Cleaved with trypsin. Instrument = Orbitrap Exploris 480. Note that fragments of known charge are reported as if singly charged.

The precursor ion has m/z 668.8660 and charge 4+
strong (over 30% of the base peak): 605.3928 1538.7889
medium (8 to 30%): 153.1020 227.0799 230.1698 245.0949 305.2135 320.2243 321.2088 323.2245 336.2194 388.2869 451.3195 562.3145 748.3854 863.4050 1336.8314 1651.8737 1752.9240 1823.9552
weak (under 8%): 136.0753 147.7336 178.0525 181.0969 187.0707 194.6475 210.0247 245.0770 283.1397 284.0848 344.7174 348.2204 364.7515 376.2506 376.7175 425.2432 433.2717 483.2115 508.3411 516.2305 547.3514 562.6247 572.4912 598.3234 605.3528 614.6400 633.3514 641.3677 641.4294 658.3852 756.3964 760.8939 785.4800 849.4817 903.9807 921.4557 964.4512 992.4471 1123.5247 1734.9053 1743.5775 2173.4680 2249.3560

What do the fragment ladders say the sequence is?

A neutral mass of 2671.435 Da follows from the precursor at m/z 668.8660 with charge 4+.

y fragments, read from the C-terminus, starting with one water and one proton (19.018):
y1 451.3195: +432.3017 = K(+304.21)
y2 508.3411: +57.0216 = G
y3 605.3928: +97.0517 = P
y5 849.4817: +244.0889 = a gap that fits D + E, or M(+15.99) + P (order open)
MH+ - last y ion: 1822.96 = a gap, not read here

For the b series, read from the N-terminus and start from a proton (1.007):
b1 376.2506: +375.2433 = A with the terminal +304.21
b2 433.2717: +57.0211 = G
b3 562.3145: +129.0428 = E
b4 633.3514: +71.0369 = A
b5 748.3854: +115.0340 = D
b6 863.4050: +115.0196 = D
b7 992.4471: +129.0421 = E
b? 1538.7889: +546.3418 = a gap that fits K(+304.21) + N (order open)
b? 1651.8737: +113.0848 = L/I
b? 1752.9240: +101.0503 = T
b? 1823.9552: +71.0312 = A

Combined: [+304.2071]-AGEADDE<gap 546.3418>LTA<gap 244.0889>PGK[+304.2071]. These steps give only the mass of each gap. Mass does not tell L from I, so L stands for either.

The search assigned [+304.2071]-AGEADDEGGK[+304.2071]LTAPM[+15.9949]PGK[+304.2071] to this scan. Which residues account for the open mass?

GGK[+304.2071] accounts for the 546.3418 gap (calc. 546.345).
PM[+15.9949] accounts for the 244.0889 gap (calc. 244.088).
Calculated mass 2671.431 Da; observed 2671.435 Da.

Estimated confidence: very likely
Annotated peaks:
ion	m/z
internal-GE	187.0707
internal-DE	245.0770
internal-PM[+15.9949]	245.0949
intact tag	305.2135
y4-CH4SO++	344.7174
b1	376.2506
y4++	376.7175
y5++	425.2432
b2	433.2717
y1	451.3195
y2	508.3411
internal-GGK[+304.2071]	547.3514
b3	562.3145
a4	605.3528
y3	605.3928
b4	633.3514
b5	748.3854
b10-H2O++	760.8939
y5-CH4SO	785.4800
y5	849.4817
b6	863.4050
a7	964.4512
b7	992.4471
b10	1538.7889
b11	1651.8737
b12-H2O	1734.9053
b12	1752.9240
b13	1823.9552